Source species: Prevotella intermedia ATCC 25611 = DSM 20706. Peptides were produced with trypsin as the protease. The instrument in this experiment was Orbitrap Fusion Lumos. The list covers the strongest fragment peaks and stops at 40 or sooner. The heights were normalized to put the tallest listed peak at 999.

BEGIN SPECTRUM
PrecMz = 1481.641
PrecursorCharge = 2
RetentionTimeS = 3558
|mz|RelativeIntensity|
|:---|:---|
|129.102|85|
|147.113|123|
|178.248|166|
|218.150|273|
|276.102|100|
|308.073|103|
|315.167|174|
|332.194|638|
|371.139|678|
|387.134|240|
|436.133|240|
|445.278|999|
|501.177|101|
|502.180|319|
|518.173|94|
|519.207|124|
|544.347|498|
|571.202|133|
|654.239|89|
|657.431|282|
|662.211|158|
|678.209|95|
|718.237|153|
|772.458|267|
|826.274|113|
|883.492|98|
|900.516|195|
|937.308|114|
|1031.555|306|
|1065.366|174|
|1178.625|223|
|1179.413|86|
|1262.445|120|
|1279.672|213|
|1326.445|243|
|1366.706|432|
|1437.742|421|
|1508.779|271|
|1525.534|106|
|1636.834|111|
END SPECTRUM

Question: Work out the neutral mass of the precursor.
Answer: That works out to 2961.267 Da: (m/z − 1.00728) × 2.

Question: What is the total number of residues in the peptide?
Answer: 25 residues long.

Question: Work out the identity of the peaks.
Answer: 147.11 y1 | 218.15 y2 | 332.19 y3 | 445.28 y4 | 544.35 y5 | 657.43 y6 | 772.46 y7 | 900.52 y8 | 1031.56 y9 | 1178.63 y10 | 1279.67 y11 | 1366.71 y12 | 1437.74 y13 | 1508.78 y14 | 1636.83 y15 | 371.14 b3 | 502.18 b4 | 662.21 b5 | 937.31 b7 | 1065.37 b8 | 1179.41 b9 | 1326.45 b10 | 1525.53 b12 | 129.10 y1-H2O | 315.17 y3-NH3 | 883.49 y8-NH3 | 1262.45 b10-CH4SO | 276.10 internal-M[Oxidation]Q | 308.07 internal-C[Carbamidomethyl]M[Oxidation] | 436.13 internal-C[Carbamidomethyl]M[Oxidation]Q

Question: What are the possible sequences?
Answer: [Gln->pyro-Glu]-QMQMC[Carbamidomethyl]M[Oxidation]QQNM[Oxidation]QAASTFMQDLVLNAK 85%; [Gln->pyro-Glu]-QMQM[Oxidation]C[Carbamidomethyl]MQQNM[Oxidation]QAASTFMQDLVLNAK 10%

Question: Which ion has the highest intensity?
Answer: That's y4 at m/z 445.278, in other words the last 4 residues (LNAK), charge 1+.

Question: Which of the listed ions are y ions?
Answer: y1, y2, y3, y4, y5, y6, y7, y8, y9, y10, y11, y12, y13, y14 and y15.

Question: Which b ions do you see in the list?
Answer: b3, b4, b5, b7, b8, b9, b10 and b12.